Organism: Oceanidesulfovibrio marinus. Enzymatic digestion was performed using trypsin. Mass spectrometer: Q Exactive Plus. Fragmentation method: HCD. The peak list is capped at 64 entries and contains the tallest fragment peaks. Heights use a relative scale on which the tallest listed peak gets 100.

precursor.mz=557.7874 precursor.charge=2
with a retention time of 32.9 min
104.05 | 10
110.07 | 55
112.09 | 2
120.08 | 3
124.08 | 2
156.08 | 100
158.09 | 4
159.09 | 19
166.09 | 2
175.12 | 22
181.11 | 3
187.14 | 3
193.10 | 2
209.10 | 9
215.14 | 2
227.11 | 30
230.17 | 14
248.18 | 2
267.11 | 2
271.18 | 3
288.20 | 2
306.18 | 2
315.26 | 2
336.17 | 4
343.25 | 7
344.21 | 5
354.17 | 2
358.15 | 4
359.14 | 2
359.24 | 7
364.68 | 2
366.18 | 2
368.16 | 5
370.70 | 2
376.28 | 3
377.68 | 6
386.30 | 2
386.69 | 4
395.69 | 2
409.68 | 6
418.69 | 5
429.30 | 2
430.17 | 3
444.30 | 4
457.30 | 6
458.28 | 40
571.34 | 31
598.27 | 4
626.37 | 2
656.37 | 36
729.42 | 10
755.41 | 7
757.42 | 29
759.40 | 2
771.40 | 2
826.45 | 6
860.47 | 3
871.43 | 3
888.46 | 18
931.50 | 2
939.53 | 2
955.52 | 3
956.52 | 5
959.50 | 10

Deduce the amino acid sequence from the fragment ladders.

Taking the precursor at m/z 557.7874 with its charge of 2+, we get a neutral mass of 1113.560 Da.

Beginning at water plus a proton (19.018), read the y ions from the C-terminus:
y1 156.08: +137.06 = H
y2 227.11: +71.03 = A
y3 358.15: +131.04 = M
Between the last y ion and the whole peptide (MH+): 756.42 = an unread stretch

Series: b; read from: N-terminus; start: a proton (1.007):
b1 344.21: +343.20 = N with the terminal +229.16
b2 457.30: +113.09 = L/I
b3 571.34: +114.04 = N
b4 757.42: +186.08 = W
b5 888.46: +131.04 = M
b6 959.50: +71.04 = A
Difference between MH+ less water and the last b ion: 137.06 = H

The matched peptide reads [TMT6plex]-NLNWMAH and has a calculated mass of 1113.559 Da. Telling L from I takes more than these masses.

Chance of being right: 98%
Assignments: y1 156.08 | y2 227.11 | y3 358.15 | b1 344.21 | b2 457.30 | b3 571.34 | b4 757.42 | b5 888.46 | b6 959.50 | y2-H2O 209.10 | b5-NH3 871.43 | a2 429.30 | a4 729.42 | a5 860.47 | a6 931.50 | immonium M 104.05 | immonium H 110.07 | immonium W 159.09 | whole tag 230.17